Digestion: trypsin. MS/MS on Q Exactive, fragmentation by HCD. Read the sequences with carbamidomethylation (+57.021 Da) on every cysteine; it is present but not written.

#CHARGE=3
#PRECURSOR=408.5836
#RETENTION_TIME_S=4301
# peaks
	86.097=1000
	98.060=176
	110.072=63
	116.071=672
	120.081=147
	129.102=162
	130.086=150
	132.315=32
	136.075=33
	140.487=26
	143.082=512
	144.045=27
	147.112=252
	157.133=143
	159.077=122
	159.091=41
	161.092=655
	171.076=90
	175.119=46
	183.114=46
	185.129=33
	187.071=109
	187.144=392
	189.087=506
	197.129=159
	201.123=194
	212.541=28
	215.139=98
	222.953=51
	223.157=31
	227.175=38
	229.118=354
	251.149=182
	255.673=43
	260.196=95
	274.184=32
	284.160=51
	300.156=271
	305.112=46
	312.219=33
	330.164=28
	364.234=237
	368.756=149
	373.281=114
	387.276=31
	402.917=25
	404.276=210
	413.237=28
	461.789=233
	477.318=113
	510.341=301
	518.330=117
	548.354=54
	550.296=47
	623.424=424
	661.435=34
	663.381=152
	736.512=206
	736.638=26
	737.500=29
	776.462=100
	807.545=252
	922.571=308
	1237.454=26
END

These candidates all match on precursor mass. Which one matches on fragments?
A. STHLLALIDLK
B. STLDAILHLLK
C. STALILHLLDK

Choice B (STLDAILHLLK). Counting the matched b and y ions gives 4 for A, 16 for B and 3 for C.

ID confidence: 99%
Peak assignments:
mz,ion
86.097,Imm-L/I
110.072,Imm-H
129.102,y(1)-H2O
130.086,y(1)-NH3
147.112,y(1)
157.133,internal AI-CO
159.077,internal DA-CO
161.092,a(2)
171.076,b(2)-H2O
185.129,internal AI
187.071,internal DA
187.144,y(3) 2+
189.087,b(2)
197.129,internal TL-H2O
201.123,internal LD-CO
215.139,internal TL
223.157,internal LH-CO
227.175,internal IL
229.118,internal LD
251.149,internal LH
255.673,y(4) 2+
260.196,y(2)
284.160,b(3)-H2O
300.156,internal LDA
312.219,y(5) 2+
330.164,internal TLD
364.234,internal ILH
368.756,y(6) 2+
373.281,y(3)
404.276,y(7) 2+
413.237,internal LDAI
461.789,y(8) 2+
477.318,internal ILHL
510.341,y(4)
518.330,y(9) 2+
623.424,y(5)
736.512,y(6)
807.545,y(7)
922.571,y(8)